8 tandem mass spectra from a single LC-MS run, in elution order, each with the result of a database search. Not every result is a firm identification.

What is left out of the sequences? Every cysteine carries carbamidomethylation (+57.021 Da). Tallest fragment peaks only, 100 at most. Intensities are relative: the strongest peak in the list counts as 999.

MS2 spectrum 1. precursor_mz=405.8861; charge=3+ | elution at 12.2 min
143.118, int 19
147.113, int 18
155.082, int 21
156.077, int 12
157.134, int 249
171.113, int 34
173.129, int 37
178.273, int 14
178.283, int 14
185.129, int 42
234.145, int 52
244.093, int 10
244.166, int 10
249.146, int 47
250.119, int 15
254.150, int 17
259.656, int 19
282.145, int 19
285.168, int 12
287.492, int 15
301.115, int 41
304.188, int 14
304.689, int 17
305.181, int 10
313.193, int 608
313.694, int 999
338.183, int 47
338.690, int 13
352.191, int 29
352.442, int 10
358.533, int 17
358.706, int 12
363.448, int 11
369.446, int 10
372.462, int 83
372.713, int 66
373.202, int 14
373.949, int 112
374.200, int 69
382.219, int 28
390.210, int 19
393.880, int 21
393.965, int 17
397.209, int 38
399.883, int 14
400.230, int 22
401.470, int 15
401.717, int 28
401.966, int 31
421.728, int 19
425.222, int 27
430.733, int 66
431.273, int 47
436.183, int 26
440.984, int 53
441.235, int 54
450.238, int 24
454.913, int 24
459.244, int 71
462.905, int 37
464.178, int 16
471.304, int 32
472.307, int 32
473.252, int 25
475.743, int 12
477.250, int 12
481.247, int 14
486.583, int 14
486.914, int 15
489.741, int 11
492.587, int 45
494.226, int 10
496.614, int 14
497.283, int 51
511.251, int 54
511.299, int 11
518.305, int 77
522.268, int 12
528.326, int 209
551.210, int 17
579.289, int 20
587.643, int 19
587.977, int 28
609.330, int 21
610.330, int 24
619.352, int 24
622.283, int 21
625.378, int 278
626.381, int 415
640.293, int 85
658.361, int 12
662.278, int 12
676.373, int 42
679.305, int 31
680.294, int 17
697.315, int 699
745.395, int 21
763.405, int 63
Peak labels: 147.11 (y1), 431.27 (y4), 518.31 (y5), 259.66 (y5^2), 619.35 (y6), 676.37 (y7), 338.69 (y7^2), 763.41 (y8), 430.73 (y9^2), 459.24 (y10^2), 658.36 (y7-18), 745.40 (y8-18), 373.20 (y8-18^2), 421.73 (y9-18^2), 450.24 (y10-18^2), 282.15 (b3-17), 338.18 (b4-18), 522.27 (b6-18), 579.29 (b7-18), 399.88 (p-18^3)
Proposed sequence: QGLGPSGTSGARK [90%]
Theoretical neutral mass: 1214.6367 Da | Share of listed intensity explained: 11% | Bonds covered: 8 of 12

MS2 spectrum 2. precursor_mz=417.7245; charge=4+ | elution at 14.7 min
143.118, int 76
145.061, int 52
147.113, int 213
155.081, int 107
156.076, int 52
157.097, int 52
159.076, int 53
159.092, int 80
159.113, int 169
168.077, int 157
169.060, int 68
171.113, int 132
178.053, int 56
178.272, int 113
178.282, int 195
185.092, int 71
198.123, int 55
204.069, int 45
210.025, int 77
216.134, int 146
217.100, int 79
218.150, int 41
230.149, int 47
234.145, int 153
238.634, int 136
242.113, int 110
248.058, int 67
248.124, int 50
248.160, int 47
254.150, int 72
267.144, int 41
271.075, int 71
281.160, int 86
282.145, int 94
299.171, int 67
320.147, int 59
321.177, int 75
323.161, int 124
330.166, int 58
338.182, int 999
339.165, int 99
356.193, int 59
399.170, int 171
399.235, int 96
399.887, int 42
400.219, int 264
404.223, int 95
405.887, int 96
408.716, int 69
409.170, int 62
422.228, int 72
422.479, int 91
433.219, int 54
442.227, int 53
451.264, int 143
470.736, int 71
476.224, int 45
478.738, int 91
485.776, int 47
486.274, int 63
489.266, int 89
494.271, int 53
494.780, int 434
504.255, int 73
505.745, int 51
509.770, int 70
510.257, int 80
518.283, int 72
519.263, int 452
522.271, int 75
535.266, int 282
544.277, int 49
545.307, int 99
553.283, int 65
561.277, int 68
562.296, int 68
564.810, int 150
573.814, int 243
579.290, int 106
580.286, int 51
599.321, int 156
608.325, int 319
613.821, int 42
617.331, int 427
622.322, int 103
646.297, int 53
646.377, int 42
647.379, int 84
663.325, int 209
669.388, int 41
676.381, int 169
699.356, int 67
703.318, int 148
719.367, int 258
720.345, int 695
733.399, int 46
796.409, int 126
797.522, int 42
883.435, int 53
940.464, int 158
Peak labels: 147.11 (y1), 234.15 (y2), 321.18 (y3), 489.27 (y5), 451.26 (y9^2), 494.78 (y10^2), 545.31 (y11^2), 573.81 (y12^2), 608.33 (y13^2), 405.89 (y13^3), 299.17 (b3), 356.19 (b4), 522.27 (b6), 579.29 (b7), 216.13 (y2-18), 485.78 (y10-18^2), 564.81 (y12-18^2), 599.32 (y13-18^2), 733.40 (y16-17^2), 168.08 (b2-18), 169.06 (b2-17), 281.16 (b3-18), 282.15 (b3-17), 338.18 (b4-18), 339.17 (b4-17), 504.26 (b6-18), 561.28 (b7-18), 494.27 (a6)
Proposed sequence: QGLGPS(-h2o)GTSGARKPASSK [80%]

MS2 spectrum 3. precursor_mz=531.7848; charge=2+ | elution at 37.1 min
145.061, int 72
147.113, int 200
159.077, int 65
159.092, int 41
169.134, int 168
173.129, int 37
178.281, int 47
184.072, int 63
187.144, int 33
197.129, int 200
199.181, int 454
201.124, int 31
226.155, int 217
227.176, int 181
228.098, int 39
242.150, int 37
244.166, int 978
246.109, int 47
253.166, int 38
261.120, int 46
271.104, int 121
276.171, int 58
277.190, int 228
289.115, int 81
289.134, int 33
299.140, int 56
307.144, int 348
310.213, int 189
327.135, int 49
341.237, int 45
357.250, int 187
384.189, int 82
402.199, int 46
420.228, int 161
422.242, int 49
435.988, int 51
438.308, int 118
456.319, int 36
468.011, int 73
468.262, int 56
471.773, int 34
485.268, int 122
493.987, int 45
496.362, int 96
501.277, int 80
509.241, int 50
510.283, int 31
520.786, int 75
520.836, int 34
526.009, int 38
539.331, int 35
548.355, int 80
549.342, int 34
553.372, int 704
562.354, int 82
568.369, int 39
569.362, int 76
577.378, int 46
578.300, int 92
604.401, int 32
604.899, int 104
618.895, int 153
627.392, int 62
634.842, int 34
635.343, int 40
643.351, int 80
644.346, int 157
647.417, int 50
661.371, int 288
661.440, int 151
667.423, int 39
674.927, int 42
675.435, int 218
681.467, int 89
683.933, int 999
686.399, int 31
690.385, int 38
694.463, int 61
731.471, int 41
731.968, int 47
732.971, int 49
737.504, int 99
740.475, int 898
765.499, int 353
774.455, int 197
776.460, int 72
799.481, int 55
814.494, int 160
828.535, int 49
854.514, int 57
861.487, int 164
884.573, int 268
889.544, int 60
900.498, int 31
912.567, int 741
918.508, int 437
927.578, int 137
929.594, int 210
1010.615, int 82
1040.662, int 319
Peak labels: 147.11 (y1), 307.14 (y2), 420.23 (y3), 661.37 (y5), 774.46 (y6), 861.49 (y7), 918.51 (y8), 145.06 (b1), 289.12 (b3), 402.20 (b4), 289.13 (y2-18), 644.35 (y5-17), 422.24 (y7-18^2), 900.50 (y8-18), 184.07 (b2-18), 271.10 (b3-18), 384.19 (b4-18), 261.12 (a3)
Proposed sequence: (carb)-TGSLQLICK [85%]
Theoretical neutral mass: 1061.5539 Da | Share of listed intensity explained: 18% | Bonds covered: 7 of 8

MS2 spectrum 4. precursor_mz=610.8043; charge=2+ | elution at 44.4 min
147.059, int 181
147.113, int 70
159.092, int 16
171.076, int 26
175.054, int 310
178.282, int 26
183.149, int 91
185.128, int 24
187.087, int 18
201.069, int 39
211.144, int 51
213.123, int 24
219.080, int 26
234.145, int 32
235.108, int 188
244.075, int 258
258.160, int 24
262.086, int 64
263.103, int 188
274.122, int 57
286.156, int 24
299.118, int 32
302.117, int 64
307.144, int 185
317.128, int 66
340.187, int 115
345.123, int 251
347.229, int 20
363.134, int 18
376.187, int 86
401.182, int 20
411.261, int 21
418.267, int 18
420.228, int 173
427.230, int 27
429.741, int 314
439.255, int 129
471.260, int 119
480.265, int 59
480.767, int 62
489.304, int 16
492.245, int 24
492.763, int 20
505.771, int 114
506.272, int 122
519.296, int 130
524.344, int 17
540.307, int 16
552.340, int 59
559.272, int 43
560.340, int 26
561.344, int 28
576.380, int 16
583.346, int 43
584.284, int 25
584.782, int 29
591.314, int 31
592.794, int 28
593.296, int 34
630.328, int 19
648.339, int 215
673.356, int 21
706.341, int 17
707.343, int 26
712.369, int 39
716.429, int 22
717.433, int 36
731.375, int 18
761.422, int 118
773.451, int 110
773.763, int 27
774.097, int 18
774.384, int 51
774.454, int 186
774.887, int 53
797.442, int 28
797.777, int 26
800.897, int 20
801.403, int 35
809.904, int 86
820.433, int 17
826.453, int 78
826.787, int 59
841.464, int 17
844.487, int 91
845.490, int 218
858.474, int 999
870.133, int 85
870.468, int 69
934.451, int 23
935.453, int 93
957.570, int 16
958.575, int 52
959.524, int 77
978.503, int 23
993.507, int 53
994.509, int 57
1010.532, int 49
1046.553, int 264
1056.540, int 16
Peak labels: 147.11 (y1), 307.14 (y2), 420.23 (y3), 519.30 (y4), 648.34 (y5), 761.42 (y6), 858.47 (y7), 429.74 (y7^2), 959.52 (y8), 480.27 (y8^2), 1046.55 (y9), 175.05 (b1), 262.09 (b2), 363.13 (b3), 630.33 (y5-18), 471.26 (y8-18^2), 244.08 (b2-18), 345.12 (b3-18), 147.06 (a1), 183.15 (int(PI-28)), 211.14 (int(PI)), 274.12 (int(LC)), 340.19 (int(PIE)), 439.26 (int(PIEV)), 552.34 (int(PIEVL)), 712.37 (int(PIEVLC)), 480.77 (y8^2 13C)
Proposed sequence: (carb)-MSTPIEVLCK [90%]
Theoretical neutral mass: 1219.5941 Da | Share of listed intensity explained: 56% | Bonds covered: 9 of 9

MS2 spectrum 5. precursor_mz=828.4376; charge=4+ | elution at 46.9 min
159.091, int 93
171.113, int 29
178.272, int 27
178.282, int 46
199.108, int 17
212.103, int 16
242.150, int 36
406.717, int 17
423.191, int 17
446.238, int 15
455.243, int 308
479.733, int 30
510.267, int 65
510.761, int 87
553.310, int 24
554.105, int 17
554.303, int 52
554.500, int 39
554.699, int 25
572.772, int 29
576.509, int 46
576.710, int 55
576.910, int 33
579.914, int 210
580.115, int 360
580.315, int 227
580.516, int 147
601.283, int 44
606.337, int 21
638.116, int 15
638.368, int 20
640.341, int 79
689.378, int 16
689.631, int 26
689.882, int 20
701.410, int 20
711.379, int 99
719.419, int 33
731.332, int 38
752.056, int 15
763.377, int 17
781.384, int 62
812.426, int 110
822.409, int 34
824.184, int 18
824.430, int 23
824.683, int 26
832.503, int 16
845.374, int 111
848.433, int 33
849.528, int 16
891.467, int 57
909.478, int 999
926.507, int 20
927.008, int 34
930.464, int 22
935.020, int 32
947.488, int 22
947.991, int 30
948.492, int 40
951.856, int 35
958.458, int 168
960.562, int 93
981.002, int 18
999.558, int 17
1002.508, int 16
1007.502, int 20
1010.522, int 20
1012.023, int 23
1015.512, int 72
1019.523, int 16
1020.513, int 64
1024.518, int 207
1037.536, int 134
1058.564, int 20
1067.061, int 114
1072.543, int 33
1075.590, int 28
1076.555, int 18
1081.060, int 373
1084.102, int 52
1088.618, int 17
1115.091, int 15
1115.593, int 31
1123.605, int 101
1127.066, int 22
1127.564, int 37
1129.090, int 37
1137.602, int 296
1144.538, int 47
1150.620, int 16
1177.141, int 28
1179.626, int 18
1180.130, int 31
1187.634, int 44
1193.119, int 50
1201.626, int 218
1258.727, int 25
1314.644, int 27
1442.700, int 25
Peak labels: none made
Proposed sequence: unidentified

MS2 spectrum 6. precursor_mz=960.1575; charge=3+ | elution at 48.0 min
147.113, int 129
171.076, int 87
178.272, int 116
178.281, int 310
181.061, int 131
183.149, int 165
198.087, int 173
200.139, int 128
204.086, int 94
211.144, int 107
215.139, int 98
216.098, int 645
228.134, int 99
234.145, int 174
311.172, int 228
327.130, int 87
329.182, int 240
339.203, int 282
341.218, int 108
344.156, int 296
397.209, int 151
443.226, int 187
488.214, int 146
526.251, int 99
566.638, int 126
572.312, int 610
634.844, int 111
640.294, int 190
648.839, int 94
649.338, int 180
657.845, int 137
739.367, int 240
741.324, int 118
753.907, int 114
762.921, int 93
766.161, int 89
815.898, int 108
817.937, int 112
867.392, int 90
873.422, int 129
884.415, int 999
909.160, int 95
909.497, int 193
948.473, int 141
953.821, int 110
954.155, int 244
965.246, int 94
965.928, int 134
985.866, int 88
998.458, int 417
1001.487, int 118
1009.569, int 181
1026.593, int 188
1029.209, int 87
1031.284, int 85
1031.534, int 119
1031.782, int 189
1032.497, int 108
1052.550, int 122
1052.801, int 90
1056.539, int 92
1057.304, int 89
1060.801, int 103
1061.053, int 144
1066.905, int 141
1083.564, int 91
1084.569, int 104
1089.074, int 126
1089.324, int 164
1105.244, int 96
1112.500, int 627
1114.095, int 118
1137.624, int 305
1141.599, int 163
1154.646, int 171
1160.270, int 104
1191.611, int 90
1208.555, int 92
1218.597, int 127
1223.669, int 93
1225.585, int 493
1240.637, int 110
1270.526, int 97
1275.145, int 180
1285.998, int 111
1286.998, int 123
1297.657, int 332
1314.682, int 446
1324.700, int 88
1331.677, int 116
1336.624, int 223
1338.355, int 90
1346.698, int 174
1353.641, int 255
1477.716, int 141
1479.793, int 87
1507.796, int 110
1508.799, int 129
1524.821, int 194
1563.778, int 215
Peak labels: 147.11 (y1), 234.15 (y2), 397.21 (y3), 526.25 (y4), 640.29 (y5), 884.42 (y7), 998.46 (y8), 1112.50 (y9), 1225.59 (y10), 1353.64 (y11), 1563.78 (y13), 1218.60 (y20^2), 1275.15 (y21^2), 1331.68 (y22^2), 216.10 (b2), 329.18 (b3), 1026.59 (b9), 1154.65 (b10), 1314.68 (b11), 657.85 (b11^2), 1524.82 (b13), 867.39 (y7-17), 1208.56 (y10-17), 1336.62 (y11-17), 198.09 (b2-18), 311.17 (b3-18), 1009.57 (b9-17), 1137.62 (b10-17), 1297.66 (b11-17), 648.84 (b11-18^2), 649.34 (b11-17^2), 1507.80 (b13-17), 753.91 (b13-18^2), 817.94 (b14-18^2), 953.82 (p-18^3), 954.16 (p-17^3), 183.15 (int(PL-28)), 200.14 (int(LN-28)), 211.14 (int(PL)), 228.13 (int(LN)), 339.20 (int(PLQ)), 488.21 (int(PFNE)), 1508.80 (b13-17 13C)
Proposed sequence: QSILSVRLEQCPLQLNNPFNEYSK at M+1 [99%]
Theoretical neutral mass: 2876.4491 Da | Share of listed intensity explained: 57% | Bonds covered: 16 of 23

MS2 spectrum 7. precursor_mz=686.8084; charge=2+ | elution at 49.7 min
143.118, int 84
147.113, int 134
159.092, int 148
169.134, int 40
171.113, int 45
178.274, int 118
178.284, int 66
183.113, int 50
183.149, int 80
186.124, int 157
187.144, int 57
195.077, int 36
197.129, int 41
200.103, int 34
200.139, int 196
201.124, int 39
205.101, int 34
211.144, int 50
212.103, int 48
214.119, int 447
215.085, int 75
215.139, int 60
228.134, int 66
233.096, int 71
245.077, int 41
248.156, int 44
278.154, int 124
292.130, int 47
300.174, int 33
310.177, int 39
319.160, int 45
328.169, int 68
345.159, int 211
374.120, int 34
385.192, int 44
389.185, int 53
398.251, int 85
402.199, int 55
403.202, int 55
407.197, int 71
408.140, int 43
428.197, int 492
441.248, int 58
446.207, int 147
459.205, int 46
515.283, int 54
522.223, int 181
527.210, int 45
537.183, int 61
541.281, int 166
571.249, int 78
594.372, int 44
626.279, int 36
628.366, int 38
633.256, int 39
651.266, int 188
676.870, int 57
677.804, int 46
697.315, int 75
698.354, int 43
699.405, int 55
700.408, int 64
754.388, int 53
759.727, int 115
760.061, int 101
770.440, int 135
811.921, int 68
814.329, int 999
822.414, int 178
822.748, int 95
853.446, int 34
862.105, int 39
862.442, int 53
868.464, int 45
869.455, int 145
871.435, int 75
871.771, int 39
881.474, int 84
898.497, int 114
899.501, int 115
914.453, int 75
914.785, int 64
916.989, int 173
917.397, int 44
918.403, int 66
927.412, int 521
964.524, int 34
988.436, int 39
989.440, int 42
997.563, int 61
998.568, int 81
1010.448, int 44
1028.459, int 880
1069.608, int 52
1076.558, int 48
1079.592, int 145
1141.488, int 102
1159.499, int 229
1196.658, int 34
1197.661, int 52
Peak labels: 147.11 (y1), 278.15 (y2), 407.20 (y3), 522.22 (y4), 651.27 (y5), 814.33 (y6), 927.41 (y7), 1028.46 (y8), 1159.50 (y9), 214.12 (b2), 345.16 (b3), 446.21 (b4), 389.19 (y3-18), 633.26 (y5-18), 1010.45 (y8-18), 1141.49 (y9-18), 571.25 (y9-18^2), 428.20 (b4-18), 541.28 (b5-18), 186.12 (a2), 677.80 (p-18^2), 187.14 (int(TI-28)), 197.13 (int(TI-18)), 205.10 (int(MT-28)), 215.09 (int(MT-18)), 215.14 (int(TI)), 233.10 (int(MT)), 245.08 (int(ED)), 374.12 (int(EDE)), 408.14 (int(YED)), 537.18 (int(YEDE))
Proposed sequence: (carb)-GLMTIYEDEMK [90%]
Theoretical neutral mass: 1371.6050 Da | Share of listed intensity explained: 55% | Bonds covered: 9 of 10

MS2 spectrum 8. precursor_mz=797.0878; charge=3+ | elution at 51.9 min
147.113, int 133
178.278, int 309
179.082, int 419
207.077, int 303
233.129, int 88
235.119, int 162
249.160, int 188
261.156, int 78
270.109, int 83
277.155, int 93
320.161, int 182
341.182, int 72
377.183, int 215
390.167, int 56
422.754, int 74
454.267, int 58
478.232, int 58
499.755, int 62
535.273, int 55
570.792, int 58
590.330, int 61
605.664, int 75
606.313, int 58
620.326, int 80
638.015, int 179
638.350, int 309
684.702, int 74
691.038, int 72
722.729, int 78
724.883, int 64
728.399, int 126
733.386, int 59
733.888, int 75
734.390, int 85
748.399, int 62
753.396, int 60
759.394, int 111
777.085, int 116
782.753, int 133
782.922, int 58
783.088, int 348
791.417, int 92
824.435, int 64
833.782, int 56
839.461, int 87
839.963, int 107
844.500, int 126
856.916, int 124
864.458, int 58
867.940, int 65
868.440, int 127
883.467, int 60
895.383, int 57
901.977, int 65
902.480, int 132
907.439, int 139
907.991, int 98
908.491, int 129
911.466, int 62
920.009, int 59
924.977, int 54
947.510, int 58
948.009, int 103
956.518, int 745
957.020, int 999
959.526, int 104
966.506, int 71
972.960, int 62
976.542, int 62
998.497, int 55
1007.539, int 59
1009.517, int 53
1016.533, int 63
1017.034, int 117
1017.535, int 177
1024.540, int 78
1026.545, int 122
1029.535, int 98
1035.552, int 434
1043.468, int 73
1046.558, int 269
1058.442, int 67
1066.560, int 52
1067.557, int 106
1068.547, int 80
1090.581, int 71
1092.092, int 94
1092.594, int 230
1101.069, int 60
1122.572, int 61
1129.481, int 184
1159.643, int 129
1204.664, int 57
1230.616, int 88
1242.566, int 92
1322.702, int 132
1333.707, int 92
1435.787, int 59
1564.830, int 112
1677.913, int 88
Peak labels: 147.11 (y1), 261.16 (y2), 844.50 (y7), 422.75 (y7^2), 959.53 (y8), 1046.56 (y9), 1159.64 (y10), 1322.70 (y11), 1435.79 (y12), 1564.83 (y13), 782.92 (y13^2), 1677.91 (y14), 839.46 (y14^2), 907.99 (y15^2), 956.52 (y16^2), 1035.55 (y18^2), 1092.09 (y19^2), 728.40 (y19^3), 207.08 (b1), 320.16 (b2), 377.18 (b3), 478.23 (b4), 1067.56 (b9), 1230.62 (b10), 1029.54 (y9-17), 947.51 (y16-18^2), 948.01 (y16-17^2), 1026.55 (y18-18^2), 179.08 (a1), 791.42 (p-17^3), 590.33 (int(PHLEL)), 753.40 (int(PHLELY)), 839.96 (y14^2 13C), 908.49 (y15^2 13C), 957.02 (y16^2 13C), 1092.59 (y19^2 13C)
Proposed sequence: (carb)-YLGTPHLELYLSDSLRNLNK [85%]
Theoretical neutral mass: 2388.2438 Da | Share of listed intensity explained: 51% | Bonds covered: 15 of 19

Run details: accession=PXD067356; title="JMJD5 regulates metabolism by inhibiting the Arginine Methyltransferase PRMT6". The study's record names Homo sapiens and Mus musculus. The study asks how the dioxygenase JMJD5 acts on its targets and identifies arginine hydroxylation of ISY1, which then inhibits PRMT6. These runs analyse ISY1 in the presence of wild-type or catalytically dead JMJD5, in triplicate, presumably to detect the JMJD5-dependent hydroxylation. Sample details: genotype: JMJD5 wild type. Digestion was done with trypsin. These are HCD spectra acquired on Orbitrap Fusion Lumos.